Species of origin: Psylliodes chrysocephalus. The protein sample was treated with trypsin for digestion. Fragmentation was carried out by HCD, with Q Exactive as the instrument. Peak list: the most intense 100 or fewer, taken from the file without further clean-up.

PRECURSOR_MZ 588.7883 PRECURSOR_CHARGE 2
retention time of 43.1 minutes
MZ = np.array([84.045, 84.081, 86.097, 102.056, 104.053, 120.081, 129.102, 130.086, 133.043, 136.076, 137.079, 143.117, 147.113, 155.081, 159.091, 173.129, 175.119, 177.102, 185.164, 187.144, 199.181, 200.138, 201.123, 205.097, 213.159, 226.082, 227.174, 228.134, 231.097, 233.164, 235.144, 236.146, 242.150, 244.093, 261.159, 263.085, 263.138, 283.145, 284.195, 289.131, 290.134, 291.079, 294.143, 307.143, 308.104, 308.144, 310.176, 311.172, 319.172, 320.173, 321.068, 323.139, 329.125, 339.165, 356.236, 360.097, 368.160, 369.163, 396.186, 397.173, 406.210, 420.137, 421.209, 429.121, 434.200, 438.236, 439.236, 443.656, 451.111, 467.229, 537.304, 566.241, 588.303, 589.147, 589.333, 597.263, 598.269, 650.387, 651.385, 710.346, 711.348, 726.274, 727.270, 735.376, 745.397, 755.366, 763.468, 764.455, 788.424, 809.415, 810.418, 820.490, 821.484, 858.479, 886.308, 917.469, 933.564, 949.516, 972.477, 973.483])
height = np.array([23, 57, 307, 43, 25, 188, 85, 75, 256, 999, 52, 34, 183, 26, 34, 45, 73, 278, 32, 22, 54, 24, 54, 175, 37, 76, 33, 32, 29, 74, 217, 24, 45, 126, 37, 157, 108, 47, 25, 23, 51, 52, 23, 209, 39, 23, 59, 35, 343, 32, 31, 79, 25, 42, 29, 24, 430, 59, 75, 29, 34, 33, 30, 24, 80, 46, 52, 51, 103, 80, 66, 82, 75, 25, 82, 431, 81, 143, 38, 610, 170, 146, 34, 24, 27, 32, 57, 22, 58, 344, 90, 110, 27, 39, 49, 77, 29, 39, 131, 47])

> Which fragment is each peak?
175.119 (y1 +R), 319.172 (y3 +GS), 434.200 (y4 +D), 597.263 (y5 +Y), 710.346 (y6 +I), 809.415 (y7 +V), 972.477 (y8 +Y), 205.097 (b2 +GF), 368.160 (b3 +Y), 467.229 (b4 +V), 177.102 (a2), 439.236 (a4), 185.164 (internal VI-CO), 213.159 (internal VI), 235.144 (internal YV-CO), 263.138 (internal YV), 86.097 (immonium L/I), 120.081 (immonium F), 136.076 (immonium Y), 137.079 (immonium Y M+1), 236.146 (internal YV-CO M+1), 320.173 (y3 M+1), 369.163 (b3 M+1), 598.269 (y5 M+1), 711.348 (y6 M+1), 810.418 (y7 M+1), 973.483 (y8 M+1)

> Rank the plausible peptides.
GFYVIYDGSR (very strong, 99%)

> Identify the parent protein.
Vitellogenin (PSYICH_LOCUS4678, A0A9P0GB72), residues 1602 to 1611.

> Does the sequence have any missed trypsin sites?
No missed cleavages.

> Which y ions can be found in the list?
y1, y3, y4, y5, y6, y7 and y8.